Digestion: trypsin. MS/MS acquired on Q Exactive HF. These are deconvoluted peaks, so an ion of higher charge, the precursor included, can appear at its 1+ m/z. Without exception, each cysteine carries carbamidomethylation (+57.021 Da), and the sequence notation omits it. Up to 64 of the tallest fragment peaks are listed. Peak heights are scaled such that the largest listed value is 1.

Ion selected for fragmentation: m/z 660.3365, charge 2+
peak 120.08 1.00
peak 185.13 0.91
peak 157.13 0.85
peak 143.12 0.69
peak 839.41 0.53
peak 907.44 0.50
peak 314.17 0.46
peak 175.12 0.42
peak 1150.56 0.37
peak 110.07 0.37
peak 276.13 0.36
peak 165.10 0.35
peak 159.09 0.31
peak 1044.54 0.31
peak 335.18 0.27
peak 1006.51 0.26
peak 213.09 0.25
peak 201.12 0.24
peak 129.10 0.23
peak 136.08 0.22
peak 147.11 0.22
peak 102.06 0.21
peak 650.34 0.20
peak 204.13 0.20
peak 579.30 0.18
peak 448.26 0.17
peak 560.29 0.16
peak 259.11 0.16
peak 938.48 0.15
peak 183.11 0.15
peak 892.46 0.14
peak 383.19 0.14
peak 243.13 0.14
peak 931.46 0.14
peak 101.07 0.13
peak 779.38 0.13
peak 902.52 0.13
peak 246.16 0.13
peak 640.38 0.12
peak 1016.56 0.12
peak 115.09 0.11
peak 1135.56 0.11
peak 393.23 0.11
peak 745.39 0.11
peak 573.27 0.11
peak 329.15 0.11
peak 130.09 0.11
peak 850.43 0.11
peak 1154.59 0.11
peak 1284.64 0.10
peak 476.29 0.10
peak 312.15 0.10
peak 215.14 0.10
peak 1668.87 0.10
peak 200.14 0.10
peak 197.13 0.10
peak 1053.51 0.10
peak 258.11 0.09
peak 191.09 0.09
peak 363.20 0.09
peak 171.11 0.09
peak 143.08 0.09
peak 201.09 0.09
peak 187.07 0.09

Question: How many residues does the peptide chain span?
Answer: Peptide length = 13 residues.

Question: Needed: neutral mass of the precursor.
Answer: Result 1318.658 Da; calc: (m/z − 1.00728) × 2.

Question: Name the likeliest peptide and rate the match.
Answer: ALEVGAEAMLMGK - 0.99

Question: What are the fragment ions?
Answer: Imm-E 102.06; y1-H2O 129.10; y1-NH3 130.09; y1 147.11; a2 157.13; b2 185.13; y2 204.13; int(GAE) 258.11; b3 314.17; int(GAEA) 329.15; y3 335.18; y4 448.26; y5 579.30; y6 650.34; y7 779.38; y8 850.43; y9 907.44; y10 1006.51; y11 1135.56

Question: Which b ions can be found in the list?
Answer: b2 and b3.

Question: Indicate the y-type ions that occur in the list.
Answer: y1, y2, y3, y4, y5, y6, y7, y8, y9, y10 and y11.

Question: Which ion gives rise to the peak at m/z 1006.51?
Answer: The peak at m/z 1006.51 belongs to y10, i.e. the last 10 residues (VGAEAMLMGK), charge 1+.